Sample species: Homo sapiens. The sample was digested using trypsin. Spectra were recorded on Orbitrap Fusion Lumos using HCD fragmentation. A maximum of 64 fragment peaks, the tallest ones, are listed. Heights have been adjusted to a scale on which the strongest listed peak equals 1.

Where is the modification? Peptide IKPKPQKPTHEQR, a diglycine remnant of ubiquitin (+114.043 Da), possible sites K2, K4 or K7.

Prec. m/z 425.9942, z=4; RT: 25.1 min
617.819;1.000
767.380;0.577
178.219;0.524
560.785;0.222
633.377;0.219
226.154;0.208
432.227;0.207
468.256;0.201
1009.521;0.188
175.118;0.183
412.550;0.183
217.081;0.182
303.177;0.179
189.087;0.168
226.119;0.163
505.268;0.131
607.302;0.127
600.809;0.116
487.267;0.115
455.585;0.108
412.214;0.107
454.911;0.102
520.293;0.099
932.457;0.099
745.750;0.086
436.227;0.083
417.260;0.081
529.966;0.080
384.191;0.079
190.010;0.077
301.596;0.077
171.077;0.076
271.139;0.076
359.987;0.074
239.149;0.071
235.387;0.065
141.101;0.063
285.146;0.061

Ion evidence (y7(2+) at 505.268, y9(2+) at 617.819 and y7 at 1009.521) fits K7, not K4. Checked against y7(2+) at 505.268, y9(2+) at 617.819 and y7 at 1009.521: K7 fits, no fit for K2. site: K7 | peptide: IKPKPQK[GG]PTHEQR.

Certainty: 99%
Matched peaks: 175.118 [y1], 226.119 [int. PQ], 226.154 [int. KP], 285.146 [y4(2+)], 303.177 [y2], 384.191 [y6(2+)], 412.214 [y9(3+)], 432.227 [y3], 454.911 [y10(3+)], 468.256 [int. PQK[GG]], 487.267 [y11(3+)], 505.268 [y7(2+)], 529.966 [y12(3+)], 560.785 [y8-17(2+)], 617.819 [y9(2+)], 767.380 [y6], 1009.521 [y7]